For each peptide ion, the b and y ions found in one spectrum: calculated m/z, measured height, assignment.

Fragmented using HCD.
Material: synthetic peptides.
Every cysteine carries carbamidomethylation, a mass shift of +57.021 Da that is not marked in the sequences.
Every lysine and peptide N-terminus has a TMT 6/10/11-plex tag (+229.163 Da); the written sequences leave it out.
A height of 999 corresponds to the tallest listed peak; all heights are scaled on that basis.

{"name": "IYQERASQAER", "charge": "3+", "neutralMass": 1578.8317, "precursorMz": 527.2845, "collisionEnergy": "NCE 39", "mz": [175.119,304.162,331.167,343.254,375.199,409.217,460.264,473.739,495.782,503.257,506.318,537.768,539.298,590.289,603.327,619.300,634.376,638.846,661.326,703.367,763.419], "RelativeIntensity": [999,60,20,250,150,300,180,30,60,130,330,60,120,300,519,290,210,480,370,699,130], "ann": ["y(1)","y(2)","y(6)^2","b(1)","y(3)","y(7)^2","b(5)^2","y(8)^2","b(6)^2","y(4)","b(2)","y(9)^2","b(7)^2","y(5)","b(8)^2","y(10)^2","b(3)","b(9)^2","y(6)","b(10)^2","b(4)"]}

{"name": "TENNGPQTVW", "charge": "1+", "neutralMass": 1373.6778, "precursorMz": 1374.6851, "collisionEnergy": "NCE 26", "mz": [460.260,574.303,687.346,688.346,745.368,970.479,1071.527,1170.595], "RelativeIntensity": [70,90,40,190,190,190,430,999], "ann": ["b(2)","b(3)","y(6)","b(4)","b(5)","b(7)","b(8)","b(9)"]}

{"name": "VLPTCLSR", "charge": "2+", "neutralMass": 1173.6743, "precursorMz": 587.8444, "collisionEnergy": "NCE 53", "mz": [175.119,262.151,329.239,375.235,442.323,535.266,539.375,636.313,640.423,733.366,846.450], "RelativeIntensity": [549,110,999,60,689,30,20,20,50,40,10], "ann": ["y(1)","y(2)","b(1)","y(3)","b(2)","y(4)","b(3)","y(5)","b(4)","y(6)","y(7)"]}

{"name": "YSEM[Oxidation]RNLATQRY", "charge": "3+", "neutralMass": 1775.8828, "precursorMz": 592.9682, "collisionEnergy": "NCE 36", "mz": [182.081,338.182,393.234,456.726,466.241,480.266,511.281,513.747,567.289,570.289,584.798,605.808,609.308,638.326,656.332,720.361,751.410,756.344,865.453], "RelativeIntensity": [77,38,154,38,115,230,384,77,461,77,154,115,999,538,77,38,230,38,269], "ann": ["y(1)","y(2)","b(1)","b(5)^2","y(3)","b(2)","y(8)^2","b(6)^2","y(4)","b(7)^2","y(9)^2","b(8)^2","b(3)","y(5)","b(9)^2","b(10)^2","y(6)","b(4)","y(7)"]}